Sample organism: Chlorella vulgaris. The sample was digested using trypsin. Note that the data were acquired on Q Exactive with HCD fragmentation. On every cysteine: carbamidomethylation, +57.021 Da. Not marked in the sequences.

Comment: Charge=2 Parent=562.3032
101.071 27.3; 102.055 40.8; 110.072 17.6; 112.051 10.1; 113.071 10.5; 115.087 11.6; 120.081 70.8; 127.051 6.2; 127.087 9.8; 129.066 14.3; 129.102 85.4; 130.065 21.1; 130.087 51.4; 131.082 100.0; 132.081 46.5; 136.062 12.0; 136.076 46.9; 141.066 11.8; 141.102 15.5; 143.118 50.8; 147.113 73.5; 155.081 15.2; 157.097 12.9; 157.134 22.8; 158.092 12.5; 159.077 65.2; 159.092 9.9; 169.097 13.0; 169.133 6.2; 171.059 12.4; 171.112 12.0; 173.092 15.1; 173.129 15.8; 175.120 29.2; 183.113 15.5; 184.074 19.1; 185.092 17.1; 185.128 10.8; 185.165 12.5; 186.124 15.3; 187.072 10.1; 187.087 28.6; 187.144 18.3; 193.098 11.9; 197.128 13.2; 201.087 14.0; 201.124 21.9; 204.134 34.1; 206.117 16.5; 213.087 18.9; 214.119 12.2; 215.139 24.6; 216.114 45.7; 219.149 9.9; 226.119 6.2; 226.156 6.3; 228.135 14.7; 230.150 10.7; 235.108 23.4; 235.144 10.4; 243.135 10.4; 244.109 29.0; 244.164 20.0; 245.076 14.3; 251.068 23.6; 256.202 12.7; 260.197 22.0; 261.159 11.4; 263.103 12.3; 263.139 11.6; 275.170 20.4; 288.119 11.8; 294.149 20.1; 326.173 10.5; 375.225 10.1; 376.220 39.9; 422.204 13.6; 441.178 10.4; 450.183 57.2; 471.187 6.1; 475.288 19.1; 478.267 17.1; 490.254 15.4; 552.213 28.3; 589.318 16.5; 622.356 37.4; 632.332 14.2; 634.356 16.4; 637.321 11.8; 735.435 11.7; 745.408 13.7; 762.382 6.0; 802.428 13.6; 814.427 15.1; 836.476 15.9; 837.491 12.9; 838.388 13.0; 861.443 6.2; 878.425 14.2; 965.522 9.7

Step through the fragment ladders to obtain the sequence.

Precursor m/z = 562.3032, charge = 2+, neutral mass = 1122.592 Da.

Beginning at water plus a proton (19.018), read the y ions from the C-terminus:
y1 147.113: +128.095 = K
y2 204.134: +57.021 = G
y3 275.170: +71.036 = A
y4 376.220: +101.050 = T
y5 475.288: +99.068 = V
y6 622.356: +147.068 = F
y7 735.435: +113.079 = L/I
y8 836.476: +101.041 = T
y9 965.522: +129.046 = E
MH+ exceeds the last y ion by 158.08, corresponding to perhaps A + S, or G + T (order unknown)

b series read N-terminus first; origin at a proton (1.007):
b2 159.077: +158.070 = perhaps A + S, or G + T (order unknown)
b3 288.119: +129.042 = E

Putting the steps together: {158.070}ETLFVTAGK. This is not a full sequence. Each L may be isoleucine.

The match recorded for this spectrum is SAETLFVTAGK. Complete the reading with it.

158.070: SA, 158.069 by calculation
The whole peptide comes to 1122.592 Da, against 1122.592 measured.

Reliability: 99%
Interpreted peaks: 147.113 [y1]; 204.134 [y2]; 275.170 [y3]; 376.220 [y4]; 475.288 [y5]; 622.356 [y6]; 735.435 [y7]; 836.476 [y8]; 965.522 [y9]; 159.077 [b2]; 288.119 [b3]; 129.102 [y1-H2O]; 130.087 [y1-NH3]; 186.124 [y2-H2O]; 141.066 [b2-H2O]; 131.082 [a2]; 102.055 [imm. E]; 120.081 [imm. F]